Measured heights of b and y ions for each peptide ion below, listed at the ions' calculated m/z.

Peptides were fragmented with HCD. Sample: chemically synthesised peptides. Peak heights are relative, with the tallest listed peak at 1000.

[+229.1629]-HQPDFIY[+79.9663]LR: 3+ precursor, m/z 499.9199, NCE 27
Mz: 175.119 abundance: 60 label: y1
Mz: 184.118 abundance: 20 label: b1++
Mz: 248.147 abundance: 470 label: b2++
Mz: 288.203 abundance: 70 label: y2
Mz: 296.674 abundance: 30 label: b3++
Mz: 322.662 abundance: 60 label: y4++
Mz: 354.187 abundance: 1000 label: b4++
Mz: 367.229 abundance: 580 label: b1
Mz: 396.196 abundance: 90 label: y5++
Mz: 427.722 abundance: 290 label: b5++
Mz: 484.264 abundance: 60 label: b6++
Mz: 495.288 abundance: 930 label: b2
Mz: 502.236 abundance: 880 label: y7++
Mz: 531.233 abundance: 540 label: y3
Mz: 566.265 abundance: 20 label: y8++
Mz: 605.778 abundance: 60 label: b7++
Mz: 644.317 abundance: 390 label: y4
Mz: 707.367 abundance: 120 label: b4
Mz: 791.385 abundance: 480 label: y5
Mz: 854.436 abundance: 60 label: b5
Mz: 906.412 abundance: 160 label: y6
Mz: 1003.465 abundance: 220 label: y7

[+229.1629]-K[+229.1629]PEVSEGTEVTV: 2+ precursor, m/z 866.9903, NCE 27
Mz: 219.134 abundance: 80 label: y2
Mz: 318.202 abundance: 10 label: y3
Mz: 564.837 abundance: 70 label: b6++
Mz: 587.428 abundance: 120 label: b1
Mz: 593.348 abundance: 30 label: b7++
Mz: 643.871 abundance: 120 label: b8++
Mz: 708.393 abundance: 1000 label: b9++
Mz: 757.927 abundance: 950 label: b10++
Mz: 808.451 abundance: 390 label: b11++
Mz: 813.523 abundance: 10 label: b3
Mz: 912.592 abundance: 20 label: b4
Mz: 999.624 abundance: 10 label: b5
Mz: 1128.667 abundance: 20 label: b6
Mz: 1146.552 abundance: 10 label: y11
Mz: 1185.688 abundance: 10 label: b7
Mz: 1286.736 abundance: 10 label: b8
Mz: 1415.778 abundance: 30 label: b9
Mz: 1514.847 abundance: 20 label: b10

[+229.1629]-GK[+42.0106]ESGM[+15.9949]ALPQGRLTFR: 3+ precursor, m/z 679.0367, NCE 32
Mz: 175.119 abundance: 910 label: y1
Mz: 287.192 abundance: 80 label: b1
Mz: 293.674 abundance: 70 label: b3++
Mz: 322.187 abundance: 100 label: y2
Mz: 337.190 abundance: 30 label: b4++
Mz: 346.714 abundance: 30 label: y5++
Mz: 365.700 abundance: 120 label: b5++
Mz: 375.224 abundance: 60 label: y6++
Mz: 423.235 abundance: 70 label: y3
Mz: 439.218 abundance: 1000 label: b6++
Mz: 457.297 abundance: 180 label: b2
Mz: 474.737 abundance: 170 label: b7++
Mz: 487.780 abundance: 390 label: y8++
Mz: 531.279 abundance: 30 label: b8++
Mz: 536.319 abundance: 150 label: y4
Mz: 544.322 abundance: 140 label: y9++
Mz: 579.841 abundance: 270 label: y10++
Mz: 586.340 abundance: 420 label: b3
Mz: 653.358 abundance: 100 label: y11++
Mz: 673.372 abundance: 750 label: b4
Mz: 681.869 abundance: 30 label: y12++
Mz: 725.385 abundance: 180 label: y13++
Mz: 730.393 abundance: 420 label: b5
Mz: 749.442 abundance: 20 label: y6
Mz: 750.396 abundance: 30 label: b12++
Mz: 789.906 abundance: 30 label: y14++
Mz: 857.461 abundance: 80 label: b14++
Mz: 877.429 abundance: 110 label: b6
Mz: 930.996 abundance: 120 label: b15++
Mz: 948.466 abundance: 320 label: b7
Mz: 974.553 abundance: 190 label: y8
Mz: 1061.550 abundance: 120 label: b8

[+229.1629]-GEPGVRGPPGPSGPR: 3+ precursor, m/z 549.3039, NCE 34
Mz: 175.119 abundance: 50 label: y1
Mz: 272.172 abundance: 10 label: y2
Mz: 287.192 abundance: 10 label: b1
Mz: 382.706 abundance: 90 label: y8++
Mz: 411.217 abundance: 20 label: y9++
Mz: 413.243 abundance: 200 label: b6++
Mz: 416.234 abundance: 440 label: b2
Mz: 441.753 abundance: 90 label: b7++
Mz: 490.280 abundance: 10 label: b8++
Mz: 513.287 abundance: 30 label: b3
Mz: 538.802 abundance: 10 label: y11++
Mz: 567.312 abundance: 130 label: y12++
Mz: 570.308 abundance: 120 label: b4
Mz: 615.839 abundance: 1000 label: y13++
Mz: 659.359 abundance: 110 label: b12++
Mz: 667.352 abundance: 110 label: y7
Mz: 669.377 abundance: 40 label: b5
Mz: 687.870 abundance: 160 label: b13++
Mz: 736.396 abundance: 50 label: b14++
Mz: 764.405 abundance: 70 label: y8
Mz: 821.426 abundance: 130 label: y9

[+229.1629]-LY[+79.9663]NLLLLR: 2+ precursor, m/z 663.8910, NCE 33
Mz: 175.119 abundance: 1000 label: y1
Mz: 288.203 abundance: 190 label: y2
Mz: 343.254 abundance: 310 label: b1
Mz: 401.287 abundance: 300 label: y3
Mz: 700.327 abundance: 170 label: b3
Mz: 741.498 abundance: 180 label: y6
Mz: 813.411 abundance: 290 label: b4
Mz: 926.495 abundance: 500 label: b5
Mz: 984.528 abundance: 280 label: y7
Mz: 1039.579 abundance: 550 label: b6
Mz: 1152.663 abundance: 230 label: b7

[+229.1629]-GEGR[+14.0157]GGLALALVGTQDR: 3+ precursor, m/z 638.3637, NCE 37
Mz: 175.119 abundance: 820 label: y1
Mz: 287.192 abundance: 20 label: b1
Mz: 290.146 abundance: 50 label: y2
Mz: 322.190 abundance: 90 label: b4++
Mz: 338.175 abundance: 10 label: y6++
Mz: 350.701 abundance: 40 label: b5++
Mz: 379.211 abundance: 40 label: b6++
Mz: 394.717 abundance: 10 label: y7++
Mz: 416.234 abundance: 120 label: b2
Mz: 418.204 abundance: 50 label: y3
Mz: 435.753 abundance: 50 label: b7++
Mz: 471.272 abundance: 200 label: b8++
Mz: 473.256 abundance: 40 label: b3
Mz: 527.814 abundance: 350 label: b9++
Mz: 563.333 abundance: 940 label: b10++
Mz: 576.274 abundance: 580 label: y5
Mz: 619.875 abundance: 1000 label: b11++
Mz: 669.409 abundance: 360 label: b12++
Mz: 675.342 abundance: 460 label: y6
Mz: 697.919 abundance: 270 label: b13++
Mz: 748.443 abundance: 90 label: b14++
Mz: 749.428 abundance: 230 label: y15++
Mz: 788.426 abundance: 310 label: y7
Mz: 812.473 abundance: 40 label: b15++
Mz: 813.950 abundance: 20 label: y16++
Mz: 859.463 abundance: 400 label: y8
Mz: 869.986 abundance: 360 label: b16++
Mz: 870.500 abundance: 330 label: b7
Mz: 941.537 abundance: 80 label: b8
Mz: 972.547 abundance: 140 label: y9
Mz: 1043.584 abundance: 110 label: y10
Mz: 1054.621 abundance: 30 label: b9
Mz: 1125.658 abundance: 70 label: b10
Mz: 1238.742 abundance: 50 label: b11
Mz: 1270.711 abundance: 40 label: y13

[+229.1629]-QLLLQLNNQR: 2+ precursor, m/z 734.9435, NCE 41
Mz: 175.119 abundance: 430 label: y1
Mz: 303.178 abundance: 140 label: y2
Mz: 358.229 abundance: 1000 label: b1
Mz: 417.220 abundance: 100 label: y3
Mz: 471.313 abundance: 710 label: b2
Mz: 531.263 abundance: 90 label: y4
Mz: 584.397 abundance: 970 label: b3
Mz: 644.347 abundance: 70 label: y5
Mz: 697.481 abundance: 400 label: b4
Mz: 772.406 abundance: 110 label: y6
Mz: 825.540 abundance: 280 label: b5
Mz: 885.490 abundance: 150 label: y7
Mz: 998.574 abundance: 160 label: y8
Mz: 1111.658 abundance: 150 label: y9

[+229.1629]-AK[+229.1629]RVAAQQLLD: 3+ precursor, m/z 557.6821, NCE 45
Mz: 134.045 abundance: 40 label: y1
Mz: 247.129 abundance: 100 label: y2
Mz: 301.207 abundance: 40 label: b1
Mz: 329.736 abundance: 20 label: b2++
Mz: 407.787 abundance: 60 label: b3++
Mz: 457.321 abundance: 30 label: b4++
Mz: 492.840 abundance: 100 label: b5++
Mz: 528.358 abundance: 310 label: b6++
Mz: 592.387 abundance: 1000 label: b7++
Mz: 656.417 abundance: 620 label: b8++
Mz: 712.959 abundance: 10 label: b9++
Mz: 1055.709 abundance: 30 label: b6
Mz: 1183.768 abundance: 50 label: b7

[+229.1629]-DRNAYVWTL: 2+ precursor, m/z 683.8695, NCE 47
Mz: 132.102 abundance: 353 label: y1
Mz: 233.150 abundance: 368 label: y2
Mz: 343.693 abundance: 971 label: b4++
Mz: 345.197 abundance: 485 label: b1
Mz: 425.224 abundance: 1000 label: b5++
Mz: 474.759 abundance: 206 label: b6++
Mz: 501.298 abundance: 279 label: b2
Mz: 615.341 abundance: 294 label: b3
Mz: 686.378 abundance: 515 label: b4
Mz: 849.442 abundance: 853 label: b5
Mz: 948.510 abundance: 177 label: b6

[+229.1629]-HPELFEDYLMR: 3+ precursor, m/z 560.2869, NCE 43
Mz: 175.119 abundance: 200 label: y1
Mz: 184.118 abundance: 40 label: b1++
Mz: 232.645 abundance: 40 label: b2++
Mz: 297.166 abundance: 330 label: b3++
Mz: 306.159 abundance: 80 label: y2
Mz: 353.708 abundance: 60 label: b4++
Mz: 367.229 abundance: 1000 label: b1
Mz: 419.243 abundance: 80 label: y3
Mz: 464.282 abundance: 30 label: b2
Mz: 582.307 abundance: 310 label: y4
Mz: 593.324 abundance: 280 label: b3
Mz: 697.334 abundance: 140 label: y5
Mz: 706.409 abundance: 60 label: b4
Mz: 826.376 abundance: 120 label: y6
Mz: 973.445 abundance: 100 label: y7
Mz: 1086.529 abundance: 40 label: y8
Mz: 1215.571 abundance: 10 label: y9

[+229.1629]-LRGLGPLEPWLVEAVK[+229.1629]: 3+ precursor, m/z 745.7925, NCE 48
Mz: 250.181 abundance: 50 label: b2++
Mz: 278.692 abundance: 50 label: b3++
Mz: 335.234 abundance: 30 label: b4++
Mz: 343.254 abundance: 140 label: b1
Mz: 363.745 abundance: 240 label: b5++
Mz: 376.276 abundance: 1000 label: y1
Mz: 412.271 abundance: 680 label: b6++
Mz: 468.813 abundance: 320 label: b7++
Mz: 475.344 abundance: 410 label: y2
Mz: 499.355 abundance: 100 label: b2
Mz: 533.335 abundance: 620 label: b8++
Mz: 546.381 abundance: 440 label: y3
Mz: 556.377 abundance: 30 label: b3
Mz: 581.861 abundance: 710 label: b9++
Mz: 669.461 abundance: 30 label: b4
Mz: 674.901 abundance: 80 label: b10++
Mz: 675.424 abundance: 370 label: y4
Mz: 726.482 abundance: 150 label: b5
Mz: 731.443 abundance: 20 label: b11++
Mz: 774.492 abundance: 180 label: y5
Mz: 823.535 abundance: 50 label: b6
Mz: 887.576 abundance: 60 label: y6
Mz: 936.619 abundance: 70 label: b7
Mz: 1065.662 abundance: 210 label: b8
Mz: 1162.715 abundance: 10 label: b9
Mz: 1348.794 abundance: 10 label: b10

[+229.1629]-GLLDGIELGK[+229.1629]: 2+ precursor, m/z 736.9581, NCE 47
Mz: 287.192 abundance: 1000 label: b1
Mz: 376.276 abundance: 250 label: y1
Mz: 400.276 abundance: 810 label: b2
Mz: 433.297 abundance: 450 label: y2
Mz: 513.360 abundance: 230 label: b3
Mz: 546.381 abundance: 260 label: y3
Mz: 628.387 abundance: 760 label: b4
Mz: 675.424 abundance: 140 label: y4
Mz: 685.408 abundance: 450 label: b5
Mz: 788.508 abundance: 20 label: y5
Mz: 798.492 abundance: 140 label: b6
Mz: 845.529 abundance: 110 label: y6
Mz: 927.535 abundance: 130 label: b7
Mz: 960.556 abundance: 30 label: y7
Mz: 1040.619 abundance: 10 label: b8
Mz: 1073.640 abundance: 10 label: y8
Mz: 1097.640 abundance: 10 label: b9

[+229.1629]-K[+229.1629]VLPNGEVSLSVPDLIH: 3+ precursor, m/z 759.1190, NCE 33
Mz: 156.077 abundance: 1000 label: y1
Mz: 269.161 abundance: 190 label: y2
Mz: 294.218 abundance: 20 label: b1++
Mz: 343.752 abundance: 110 label: b2++
Mz: 382.245 abundance: 60 label: y3
Mz: 400.294 abundance: 290 label: b3++
Mz: 448.820 abundance: 10 label: b4++
Mz: 505.842 abundance: 70 label: b5++
Mz: 534.352 abundance: 50 label: b6++
Mz: 587.428 abundance: 40 label: b1
Mz: 594.325 abundance: 220 label: y5
Mz: 598.874 abundance: 440 label: b7++
Mz: 648.408 abundance: 360 label: b8++
Mz: 686.497 abundance: 50 label: b2
Mz: 691.924 abundance: 360 label: b9++
Mz: 693.393 abundance: 20 label: y6
Mz: 748.466 abundance: 160 label: b10++
Mz: 780.425 abundance: 40 label: y7
Mz: 791.982 abundance: 290 label: b11++
Mz: 799.581 abundance: 120 label: b3
Mz: 841.516 abundance: 60 label: b12++
Mz: 893.509 abundance: 10 label: y8
Mz: 947.556 abundance: 70 label: b14++
Mz: 980.541 abundance: 30 label: y9
Mz: 1004.098 abundance: 20 label: b15++
Mz: 1060.640 abundance: 20 label: b16++
Mz: 1196.740 abundance: 30 label: b7
Mz: 1295.809 abundance: 20 label: b8
Mz: 1582.957 abundance: 10 label: b11